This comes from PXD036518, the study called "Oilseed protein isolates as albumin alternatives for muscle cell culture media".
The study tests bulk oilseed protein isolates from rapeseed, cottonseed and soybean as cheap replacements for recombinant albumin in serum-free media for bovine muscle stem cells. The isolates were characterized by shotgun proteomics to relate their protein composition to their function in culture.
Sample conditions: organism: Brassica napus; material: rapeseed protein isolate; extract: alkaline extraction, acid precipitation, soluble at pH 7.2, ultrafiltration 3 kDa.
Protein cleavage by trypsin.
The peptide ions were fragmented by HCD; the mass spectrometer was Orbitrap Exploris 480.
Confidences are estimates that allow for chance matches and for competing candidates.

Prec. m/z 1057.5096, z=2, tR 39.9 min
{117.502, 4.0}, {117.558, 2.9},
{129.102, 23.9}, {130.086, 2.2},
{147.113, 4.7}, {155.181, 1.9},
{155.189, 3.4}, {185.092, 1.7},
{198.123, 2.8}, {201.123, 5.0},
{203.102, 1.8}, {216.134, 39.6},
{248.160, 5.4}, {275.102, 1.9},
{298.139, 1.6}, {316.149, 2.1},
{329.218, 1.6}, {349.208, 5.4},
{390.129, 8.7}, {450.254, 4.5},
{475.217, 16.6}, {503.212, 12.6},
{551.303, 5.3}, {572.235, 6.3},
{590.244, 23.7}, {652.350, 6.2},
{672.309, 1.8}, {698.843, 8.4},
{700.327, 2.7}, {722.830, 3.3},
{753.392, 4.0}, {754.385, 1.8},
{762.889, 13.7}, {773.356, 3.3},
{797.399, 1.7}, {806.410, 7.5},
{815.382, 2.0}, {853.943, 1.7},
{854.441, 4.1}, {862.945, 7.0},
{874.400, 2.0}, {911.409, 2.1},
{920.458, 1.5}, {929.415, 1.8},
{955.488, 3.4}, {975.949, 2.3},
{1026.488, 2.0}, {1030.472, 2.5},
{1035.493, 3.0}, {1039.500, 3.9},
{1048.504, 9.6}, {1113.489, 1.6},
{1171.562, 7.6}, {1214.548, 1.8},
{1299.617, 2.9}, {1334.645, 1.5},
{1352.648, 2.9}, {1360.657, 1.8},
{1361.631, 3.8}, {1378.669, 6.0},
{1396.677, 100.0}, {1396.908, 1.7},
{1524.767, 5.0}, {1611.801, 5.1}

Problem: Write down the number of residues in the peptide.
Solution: It has 19 residues.

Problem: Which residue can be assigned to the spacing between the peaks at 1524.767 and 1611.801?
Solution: The distance between the peaks is 87.034, which fits the residue mass of serine (S), 87.032.

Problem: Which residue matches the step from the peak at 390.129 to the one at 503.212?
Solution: gap=113.083; residue=leucine or isoleucine (L/I); residue mass=113.084

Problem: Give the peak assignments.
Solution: y1 +K 147.113; y2 +T 248.160; y3 +T 349.208; y4 +T 450.254; y5 +T 551.303; y6 +T 652.350; y7 +T 753.392; y8 +T 854.441; y9 +T 955.488; y11 +DT 1171.562; y12 +Q 1299.617; y13 +P 1396.677; y13(2+) 698.843; y14 +K 1524.767; y14(2+) 762.889; y15 +S 1611.801; y15(2+) 806.410; y16(2+) +I 862.945; y17(2+) +D 920.458; b2 +[Gln->pyro-Glu]-QY 275.102; b3 +D 390.129; b4 +I 503.212; b5 +S 590.244; b7 +KP 815.382; b12 1361.631; y1-H2O 129.102; y1-NH3 130.086; y10-NH3 1039.500; y13-H2O 1378.669; y14-NH3(2+) 754.385; y15-H2O(2+) 797.399; y16-H2O(2+) 853.943; b5-H2O 572.235; b6-H2O 700.327; b12-H2O(2+) 672.309; b13-H2O(2+) 722.830; b14-H2O(2+) 773.356; b16-H2O(2+) 874.400; b18-NH3(2+) 975.949; a4 475.217; parent-H2O(2+) 1048.504; internal TT-H2O 185.092; internal SK-H2O 198.123; internal IS 201.123; internal TT 203.102; internal SK 216.134; internal DIS-H2O 298.139; internal DIS 316.149; internal ISK 329.218

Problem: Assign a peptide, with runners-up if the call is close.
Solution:
- [Gln->pyro-Glu]-QYDISKPQDTTTTTTTTTK (confidence 0.99)